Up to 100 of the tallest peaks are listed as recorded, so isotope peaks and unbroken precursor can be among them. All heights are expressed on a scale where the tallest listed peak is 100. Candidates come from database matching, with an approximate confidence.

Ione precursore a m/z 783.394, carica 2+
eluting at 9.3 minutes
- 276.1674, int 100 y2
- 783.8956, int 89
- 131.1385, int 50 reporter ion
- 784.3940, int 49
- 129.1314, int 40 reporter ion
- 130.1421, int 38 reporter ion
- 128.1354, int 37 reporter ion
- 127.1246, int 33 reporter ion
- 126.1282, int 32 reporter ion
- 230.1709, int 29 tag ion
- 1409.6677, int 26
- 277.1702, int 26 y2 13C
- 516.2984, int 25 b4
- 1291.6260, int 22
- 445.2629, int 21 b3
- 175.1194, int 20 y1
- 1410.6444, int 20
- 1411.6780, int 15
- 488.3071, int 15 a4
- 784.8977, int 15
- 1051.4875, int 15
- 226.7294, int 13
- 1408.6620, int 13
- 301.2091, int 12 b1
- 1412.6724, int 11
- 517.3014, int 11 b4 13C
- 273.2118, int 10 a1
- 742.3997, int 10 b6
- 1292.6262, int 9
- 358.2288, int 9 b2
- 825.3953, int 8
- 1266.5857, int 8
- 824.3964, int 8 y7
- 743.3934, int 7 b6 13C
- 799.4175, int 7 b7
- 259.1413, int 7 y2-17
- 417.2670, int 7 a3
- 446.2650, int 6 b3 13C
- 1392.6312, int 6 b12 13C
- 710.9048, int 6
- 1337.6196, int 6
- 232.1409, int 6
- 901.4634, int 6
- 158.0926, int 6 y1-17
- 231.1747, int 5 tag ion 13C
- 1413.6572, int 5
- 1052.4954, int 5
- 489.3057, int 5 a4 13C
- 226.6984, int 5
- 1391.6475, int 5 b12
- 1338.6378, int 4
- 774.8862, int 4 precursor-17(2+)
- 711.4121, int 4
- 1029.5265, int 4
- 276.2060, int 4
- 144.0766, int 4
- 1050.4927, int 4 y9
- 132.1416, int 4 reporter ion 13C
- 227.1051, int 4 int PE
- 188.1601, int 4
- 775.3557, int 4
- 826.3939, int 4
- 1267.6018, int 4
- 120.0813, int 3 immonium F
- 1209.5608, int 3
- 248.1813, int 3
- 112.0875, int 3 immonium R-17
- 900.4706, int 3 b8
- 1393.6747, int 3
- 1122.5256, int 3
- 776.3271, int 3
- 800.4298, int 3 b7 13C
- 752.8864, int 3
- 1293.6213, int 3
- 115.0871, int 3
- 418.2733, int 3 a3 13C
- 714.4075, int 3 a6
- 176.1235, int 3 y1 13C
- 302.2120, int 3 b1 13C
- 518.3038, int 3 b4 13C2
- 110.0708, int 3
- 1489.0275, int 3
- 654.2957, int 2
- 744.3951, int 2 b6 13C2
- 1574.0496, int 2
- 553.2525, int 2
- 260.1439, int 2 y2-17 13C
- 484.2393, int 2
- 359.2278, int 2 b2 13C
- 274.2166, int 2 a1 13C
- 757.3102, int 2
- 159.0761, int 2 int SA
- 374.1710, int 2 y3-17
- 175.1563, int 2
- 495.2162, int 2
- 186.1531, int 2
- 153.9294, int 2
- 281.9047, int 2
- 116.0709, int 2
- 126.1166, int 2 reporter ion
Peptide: (tmt)-AGSAPEGTQFDTR [very likely, 90%]
Modifications: a TMT 6/10/11-plex tag on the N-terminus; Formula: C63[13C]4H105N18[15N]O24; Monoisotopic mass: 1564.7684 Da; Intensity explained: 59%; Backbone bonds with an ion: 9 of 12; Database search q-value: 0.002

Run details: Material from Arabidopsis thaliana was analysed. Conditions of this sample: material: whole seedlings. Proteolytic enzyme: trypsin. For these measurements the instrument was Q Exactive and fragmentation was done by HCD.